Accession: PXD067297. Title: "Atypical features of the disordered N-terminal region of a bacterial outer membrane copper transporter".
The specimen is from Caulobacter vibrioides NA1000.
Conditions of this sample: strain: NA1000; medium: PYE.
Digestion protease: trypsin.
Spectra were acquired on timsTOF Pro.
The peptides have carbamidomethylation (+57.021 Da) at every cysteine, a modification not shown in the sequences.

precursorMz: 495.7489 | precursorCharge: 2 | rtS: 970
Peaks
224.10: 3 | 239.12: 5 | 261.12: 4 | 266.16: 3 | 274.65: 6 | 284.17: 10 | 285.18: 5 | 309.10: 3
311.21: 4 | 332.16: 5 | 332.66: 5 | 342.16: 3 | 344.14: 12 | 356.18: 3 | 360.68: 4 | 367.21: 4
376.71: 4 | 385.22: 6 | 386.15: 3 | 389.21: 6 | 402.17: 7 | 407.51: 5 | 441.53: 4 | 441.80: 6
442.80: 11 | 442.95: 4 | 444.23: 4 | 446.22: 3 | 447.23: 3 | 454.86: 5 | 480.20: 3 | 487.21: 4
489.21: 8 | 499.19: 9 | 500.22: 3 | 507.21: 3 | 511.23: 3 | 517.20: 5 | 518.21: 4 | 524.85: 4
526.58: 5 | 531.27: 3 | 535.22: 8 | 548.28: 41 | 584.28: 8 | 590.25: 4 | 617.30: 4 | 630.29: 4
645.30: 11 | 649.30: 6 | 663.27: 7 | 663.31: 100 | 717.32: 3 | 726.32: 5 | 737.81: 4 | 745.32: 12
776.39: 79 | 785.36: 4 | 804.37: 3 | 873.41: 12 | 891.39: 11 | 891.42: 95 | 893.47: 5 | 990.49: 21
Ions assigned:
- y_2+ +HK, 284.17
- y_3+ +T, 385.22
- y_4+ +Y, 548.28
- y_4++, 274.65
- y_5+ +D, 663.31
- y_5++, 332.16
- y_6+ +I, 776.39
- y_7+ +D, 891.42
- y_7++, 446.22
- y_3-H2O+, 367.21
- y_5-H2O+, 645.30
- y_7-H2O+, 873.41
- prec+, 990.49
- int. DID, 344.14
- int. YTH, 402.17
- int. DIDY, 507.21
- int. DYTH, 517.20
Peptide candidates:
1. VDIDYTHK (prob. 99%)
PTMs: none
Elemental formula: C44H67N11O15
Precursor error: +1.4 ppm
Cleavages seen: 6 of 7
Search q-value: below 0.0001
Source protein: Elongation factor G (fusA, B8H414)
Species: Caulobacter vibrioides
Residues whose order the peaks leave open: H7-K8